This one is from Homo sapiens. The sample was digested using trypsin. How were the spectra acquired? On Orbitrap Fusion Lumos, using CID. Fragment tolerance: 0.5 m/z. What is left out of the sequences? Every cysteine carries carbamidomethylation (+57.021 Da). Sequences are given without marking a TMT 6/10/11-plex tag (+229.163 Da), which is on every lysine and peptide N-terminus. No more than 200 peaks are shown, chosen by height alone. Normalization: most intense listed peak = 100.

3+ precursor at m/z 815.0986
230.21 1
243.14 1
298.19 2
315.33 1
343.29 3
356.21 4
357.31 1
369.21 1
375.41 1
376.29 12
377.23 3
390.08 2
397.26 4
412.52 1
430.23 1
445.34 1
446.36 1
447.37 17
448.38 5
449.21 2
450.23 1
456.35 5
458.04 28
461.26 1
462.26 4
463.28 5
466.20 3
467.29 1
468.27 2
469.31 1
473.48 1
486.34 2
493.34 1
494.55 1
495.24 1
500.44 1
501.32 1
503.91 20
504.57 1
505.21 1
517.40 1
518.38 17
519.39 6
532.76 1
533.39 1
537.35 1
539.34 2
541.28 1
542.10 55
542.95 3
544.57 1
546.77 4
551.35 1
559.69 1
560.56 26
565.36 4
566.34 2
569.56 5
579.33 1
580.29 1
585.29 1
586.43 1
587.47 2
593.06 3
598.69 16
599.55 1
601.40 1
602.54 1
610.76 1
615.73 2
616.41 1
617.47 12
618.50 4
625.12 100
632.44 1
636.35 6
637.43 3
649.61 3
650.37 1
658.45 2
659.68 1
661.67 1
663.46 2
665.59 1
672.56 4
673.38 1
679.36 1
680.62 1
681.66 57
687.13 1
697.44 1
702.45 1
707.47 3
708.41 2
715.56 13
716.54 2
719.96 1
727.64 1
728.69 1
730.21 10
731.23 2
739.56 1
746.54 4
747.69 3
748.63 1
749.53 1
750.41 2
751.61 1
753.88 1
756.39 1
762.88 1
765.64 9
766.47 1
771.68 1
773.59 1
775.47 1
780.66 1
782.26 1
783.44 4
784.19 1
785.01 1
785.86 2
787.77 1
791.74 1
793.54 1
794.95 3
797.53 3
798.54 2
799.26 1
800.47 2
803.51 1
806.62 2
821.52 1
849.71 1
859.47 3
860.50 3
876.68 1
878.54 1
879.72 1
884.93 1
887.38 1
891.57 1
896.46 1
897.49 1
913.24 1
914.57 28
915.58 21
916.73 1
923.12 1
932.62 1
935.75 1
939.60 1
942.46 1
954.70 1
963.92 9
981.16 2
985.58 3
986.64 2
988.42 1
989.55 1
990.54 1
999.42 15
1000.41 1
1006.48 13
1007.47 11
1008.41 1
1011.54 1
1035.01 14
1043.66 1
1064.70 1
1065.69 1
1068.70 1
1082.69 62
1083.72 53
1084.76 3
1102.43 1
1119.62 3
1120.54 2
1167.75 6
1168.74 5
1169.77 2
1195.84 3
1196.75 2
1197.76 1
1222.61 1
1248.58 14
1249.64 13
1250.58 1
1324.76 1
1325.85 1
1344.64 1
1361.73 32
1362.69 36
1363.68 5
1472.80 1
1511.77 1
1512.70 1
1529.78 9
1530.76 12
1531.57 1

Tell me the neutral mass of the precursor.
Subtract 1.00728 from the m/z and multiply the result by 3: 2442.274 Da.

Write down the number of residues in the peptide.
18 residues long.

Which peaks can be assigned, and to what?
376.29 [y1], 447.37 [y2], 518.38 [y3], 617.47 [y4], 746.54 [y5], 914.57 [y7], 458.04 [y7(2+)], 985.58 [y8], 1082.69 [y9], 542.10 [y9(2+)], 1195.84 [y10], 598.69 [y10(2+)], 859.47 [b5], 1006.48 [b6], 503.91 [b6(2+)], 1119.62 [b7], 560.56 [b7(2+)], 1248.58 [b8], 625.12 [b8(2+)], 1361.73 [b9], 681.66 [b9(2+)], 1529.78 [b11], 765.64 [b11(2+)], 963.92 [b15(2+)], 999.42 [b16(2+)], 468.27 [b2-H2O], 672.56 [b9-H2O(2+)], 730.21 [b10(2+) or b4], 377.23 [y1 iso1], 448.38 [y2 iso1], 469.31 [b2-H2O iso1], 519.39 [y3 iso1], 618.50 [y4 iso1], 915.58 [y7 iso1], 986.64 [y8 iso1], 1007.47 [b6 iso1], 1083.72 [y9 iso1], 1120.54 [b7 iso1], 1196.75 [y10 iso1], 1249.64 [b8 iso1]

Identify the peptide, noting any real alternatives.
QQDEEM(+15.99)LELPAPAEVAAK
Reliability: confident, 99%

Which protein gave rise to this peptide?
DNA mismatch repair protein Mlh1 (MLH1, P40692), residues 426 to 443.

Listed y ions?
y1, y2, y3, y4, y5, y7, y8, y9 and y10.

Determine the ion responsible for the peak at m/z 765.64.
At m/z 765.64: b11(2+), corresponding to the first 11 residues (QQDEEMLELPA), charge 2+.